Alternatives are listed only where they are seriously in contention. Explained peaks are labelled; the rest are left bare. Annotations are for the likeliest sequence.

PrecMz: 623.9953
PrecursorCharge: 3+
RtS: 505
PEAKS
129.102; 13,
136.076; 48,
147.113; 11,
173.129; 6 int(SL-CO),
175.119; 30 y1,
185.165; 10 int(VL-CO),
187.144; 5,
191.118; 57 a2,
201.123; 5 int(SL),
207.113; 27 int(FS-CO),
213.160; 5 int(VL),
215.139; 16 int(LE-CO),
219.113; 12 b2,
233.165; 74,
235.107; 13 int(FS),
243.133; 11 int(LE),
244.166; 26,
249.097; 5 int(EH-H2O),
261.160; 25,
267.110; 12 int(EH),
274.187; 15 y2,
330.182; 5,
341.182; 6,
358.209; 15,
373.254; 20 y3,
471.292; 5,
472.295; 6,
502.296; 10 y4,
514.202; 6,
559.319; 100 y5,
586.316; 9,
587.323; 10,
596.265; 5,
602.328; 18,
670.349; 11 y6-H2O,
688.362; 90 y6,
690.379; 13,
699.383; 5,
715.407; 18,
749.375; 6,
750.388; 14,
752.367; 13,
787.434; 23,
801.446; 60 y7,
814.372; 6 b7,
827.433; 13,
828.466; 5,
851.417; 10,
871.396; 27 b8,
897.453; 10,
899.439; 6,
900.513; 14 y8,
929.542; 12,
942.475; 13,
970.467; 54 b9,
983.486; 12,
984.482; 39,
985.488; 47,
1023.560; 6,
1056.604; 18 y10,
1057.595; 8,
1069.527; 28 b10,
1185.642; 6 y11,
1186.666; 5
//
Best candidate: AFSLEHEGVVLEGEVVR (0.99)
Modified residues: none | Molecular formula: C83H132N22O27 | Calculated monoisotopic mass: 1868.9632 Da | Mass error: +0.5 ppm | Bond coverage: 12 of 16

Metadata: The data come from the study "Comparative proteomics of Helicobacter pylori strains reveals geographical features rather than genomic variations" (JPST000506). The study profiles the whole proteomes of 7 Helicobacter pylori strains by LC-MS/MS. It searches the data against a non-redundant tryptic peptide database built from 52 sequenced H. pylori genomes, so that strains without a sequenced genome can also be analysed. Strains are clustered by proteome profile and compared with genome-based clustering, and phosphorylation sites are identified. Cleaved with trypsin.